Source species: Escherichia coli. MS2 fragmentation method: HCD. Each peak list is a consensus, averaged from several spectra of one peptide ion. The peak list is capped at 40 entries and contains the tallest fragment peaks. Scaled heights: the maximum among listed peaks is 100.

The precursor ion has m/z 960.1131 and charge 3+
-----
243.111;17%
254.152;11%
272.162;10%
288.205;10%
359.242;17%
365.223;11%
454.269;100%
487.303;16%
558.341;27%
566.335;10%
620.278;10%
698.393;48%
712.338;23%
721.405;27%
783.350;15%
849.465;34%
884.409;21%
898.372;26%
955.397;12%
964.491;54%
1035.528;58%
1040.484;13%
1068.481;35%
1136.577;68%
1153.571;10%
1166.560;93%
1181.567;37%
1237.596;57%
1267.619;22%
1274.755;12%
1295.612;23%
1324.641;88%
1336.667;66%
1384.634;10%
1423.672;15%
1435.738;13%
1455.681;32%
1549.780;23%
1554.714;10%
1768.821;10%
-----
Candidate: FDNSRYN(+0.98)GILNQMGMTADQYAQALR
Confidence: confident
Modifications: deamidation on N7 | Molecular formula: C122H188N36O41S2 | Theoretical neutral mass: 2877.3174 Da | Intensity explained: 59% | Bond coverage: 19 of 24 | Protein: Periplasmic chaperone PpiD (ppiD, P0ADY1) | Residues: 133-157 | Residues the ladder does not order: F1-R5, L24-R25
Annotated peaks: 288.205 (y2), 359.242 (y3), 487.303 (y4), 558.341 (y5), 721.405 (y6), 849.465 (y7), 964.491 (y8), 1035.528 (y9), 1136.577 (y10), 1267.619 (y11), 1324.641 (y12), 1455.681 (y13), 620.278 (b5), 783.350 (b6), 898.372 (b7), 955.397 (b8), 1068.481 (b9), 1181.567 (b10), 1295.612 (b11), 1423.672 (b12), 712.338 (b12++), 1554.714 (b13), 1040.484 (a9), 1153.571 (a10), 243.111 (internal NQ)